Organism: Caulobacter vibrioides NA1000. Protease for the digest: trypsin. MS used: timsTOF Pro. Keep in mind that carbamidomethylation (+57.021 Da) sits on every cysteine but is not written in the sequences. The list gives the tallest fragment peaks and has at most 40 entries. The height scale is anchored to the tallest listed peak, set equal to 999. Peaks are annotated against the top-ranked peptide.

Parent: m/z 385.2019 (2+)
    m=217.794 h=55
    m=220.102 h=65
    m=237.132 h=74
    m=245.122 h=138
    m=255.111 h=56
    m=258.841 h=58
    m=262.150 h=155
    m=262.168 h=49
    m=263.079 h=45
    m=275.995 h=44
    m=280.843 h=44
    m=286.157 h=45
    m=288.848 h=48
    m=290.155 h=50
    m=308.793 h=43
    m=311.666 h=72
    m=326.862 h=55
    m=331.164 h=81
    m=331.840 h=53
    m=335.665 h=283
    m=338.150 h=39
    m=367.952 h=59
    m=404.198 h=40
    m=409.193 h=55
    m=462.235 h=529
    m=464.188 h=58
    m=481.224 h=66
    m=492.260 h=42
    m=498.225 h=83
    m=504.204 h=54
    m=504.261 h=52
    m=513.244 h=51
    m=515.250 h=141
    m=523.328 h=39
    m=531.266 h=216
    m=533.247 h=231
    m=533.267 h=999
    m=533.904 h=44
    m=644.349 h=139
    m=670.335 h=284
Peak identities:
- 262.150: y2
- 462.235: y4
- 533.267: y5
- 670.335: y6
- 335.665: y6^2
- 237.132: b2
- 245.122: y2-NH3
- 515.250: y5-H2O
Call: VHAAESR - very strong
Calculated mass: 768.3879 Da
Mass error: +1.8 ppm
Intensity explained: 55%
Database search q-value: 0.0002
Protein: Localization factor PodJL (podJ, B8GXA0)
Residues: 339-345
Organism: Caulobacter vibrioides